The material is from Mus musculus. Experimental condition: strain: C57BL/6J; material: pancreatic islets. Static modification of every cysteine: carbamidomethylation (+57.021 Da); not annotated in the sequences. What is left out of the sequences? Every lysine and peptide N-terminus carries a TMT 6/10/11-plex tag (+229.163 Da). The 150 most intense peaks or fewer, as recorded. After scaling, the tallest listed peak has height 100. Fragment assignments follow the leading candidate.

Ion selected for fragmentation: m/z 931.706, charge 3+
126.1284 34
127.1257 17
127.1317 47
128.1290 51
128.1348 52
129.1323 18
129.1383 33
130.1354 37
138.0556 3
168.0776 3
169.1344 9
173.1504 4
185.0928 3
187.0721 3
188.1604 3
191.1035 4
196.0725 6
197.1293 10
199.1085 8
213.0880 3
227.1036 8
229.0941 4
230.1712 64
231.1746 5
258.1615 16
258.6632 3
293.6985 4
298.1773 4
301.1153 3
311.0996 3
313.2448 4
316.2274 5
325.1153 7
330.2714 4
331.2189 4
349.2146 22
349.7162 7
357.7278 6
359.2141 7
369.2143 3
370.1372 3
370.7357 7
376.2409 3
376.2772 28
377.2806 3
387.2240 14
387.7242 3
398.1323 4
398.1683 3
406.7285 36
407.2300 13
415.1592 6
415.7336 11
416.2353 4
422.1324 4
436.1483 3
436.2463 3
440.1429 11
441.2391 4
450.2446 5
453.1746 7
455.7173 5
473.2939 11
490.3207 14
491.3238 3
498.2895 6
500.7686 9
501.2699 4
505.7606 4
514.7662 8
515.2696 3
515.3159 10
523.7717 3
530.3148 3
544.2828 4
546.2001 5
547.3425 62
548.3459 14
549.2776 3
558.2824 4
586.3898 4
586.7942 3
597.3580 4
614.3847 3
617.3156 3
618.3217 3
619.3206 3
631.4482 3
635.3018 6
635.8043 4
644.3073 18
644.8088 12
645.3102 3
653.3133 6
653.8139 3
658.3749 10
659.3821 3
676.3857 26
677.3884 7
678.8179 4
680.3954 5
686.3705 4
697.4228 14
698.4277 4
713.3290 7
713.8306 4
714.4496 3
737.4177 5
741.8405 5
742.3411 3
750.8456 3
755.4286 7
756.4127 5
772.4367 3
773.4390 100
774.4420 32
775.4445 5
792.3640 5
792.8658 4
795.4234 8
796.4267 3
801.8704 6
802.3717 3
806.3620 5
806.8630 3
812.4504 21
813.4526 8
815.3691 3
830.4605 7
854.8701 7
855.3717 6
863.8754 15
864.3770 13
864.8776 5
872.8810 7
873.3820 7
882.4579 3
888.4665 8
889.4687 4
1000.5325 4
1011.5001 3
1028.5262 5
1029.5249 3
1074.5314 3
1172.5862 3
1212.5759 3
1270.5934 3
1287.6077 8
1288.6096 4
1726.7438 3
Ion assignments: 376.2772 (y1), 490.3207 (y2), 547.3425 (y3), 676.3857 (y4), 773.4390 (y5), 387.2240 (y5²⁺), 888.4665 (y6), 1074.5314 (y8), 359.2141 (b1), 515.3159 (b2), 258.1615 (b2²⁺), 614.3847 (b3), 455.7173 (b5²⁺), 473.2939 (y2-NH3), 530.3148 (y3-NH3), 658.3749 (y4-H2O), 755.4286 (y5-H2O), 756.4127 (y5-NH3), 498.2895 (b2-NH3), 597.3580 (b3-NH3), 697.4228 (b4-H3PO4), 349.2146 (b4-H3PO4²⁺), 812.4504 (b5-H3PO4), 406.7285 (b5-H3PO4²⁺), 450.2446 (b6-H3PO4²⁺), 1028.5262 (b7-H3PO4), 514.7662 (b7-H3PO4²⁺), 558.2824 (b8-H3PO4²⁺), 1172.5862 (b9-H3PO4), 586.7942 (b9-H3PO4²⁺), 1287.6077 (b10-H3PO4), 644.3073 (b10-H3PO4²⁺), 331.2189 (a1), 586.3898 (a3), 185.0928 (int DP-CO), 187.0721 (int GE), 199.1085 (int PE-CO), 213.0880 (int DP), 227.1036 (int PE), 301.1153 (int EGN), 398.1683 (int PEGN), 230.1712 (whole tag), 126.1284 (tag reporter), 127.1257 (tag reporter), 127.1317 (tag reporter), 128.1290 (tag reporter), 128.1348 (tag reporter), 129.1323 (tag reporter), 129.1383 (tag reporter), 130.1354 (tag reporter), 231.1746 (whole tag iso1), 258.6632 (b2²⁺ iso1), 349.7162 (b4-H3PO4²⁺ iso1), 377.2806 (y1 iso1), 387.7242 (y5²⁺ iso1), 407.2300 (b5-H3PO4²⁺ iso1), 491.3238 (y2 iso1), 515.2696 (b7-H3PO4²⁺ iso1), 548.3459 (y3 iso1), 644.8088 (b10-H3PO4²⁺ iso1), 645.3102 (b10-H3PO4²⁺ iso2), 659.3821 (y4-H2O iso1), 677.3884 (y4 iso1), 698.4277 (b4-H3PO4 iso1), 774.4420 (y5 iso1), 775.4445 (y5 iso2), 813.4526 (b5-H3PO4 iso1), 889.4687 (y6 iso1), 1029.5249 (b7-H3PO4 iso1), 1288.6096 (b10-H3PO4 iso1)
Possible sequences:
1) ERVT[Phospho]DSESGDS[Phospho]S[Phospho]GEDPEGNK (95%)
2) ERVTDS[Phospho]ESGDS[Phospho]S[Phospho]GEDPEGNK (5%)
Modified residues: phosphorylation on T4, phosphorylation on S11 and phosphorylation on S12
Bonds covered: 11 of 19
Protein match: Protein capicua homolog (Cic, Q924A2)
Protein positions: 1376-1395
Organism: Mus musculus
Observed mass: 2792.096 Da
Residues whose order the peaks leave open: T4-D5, S6-S12, G13-E14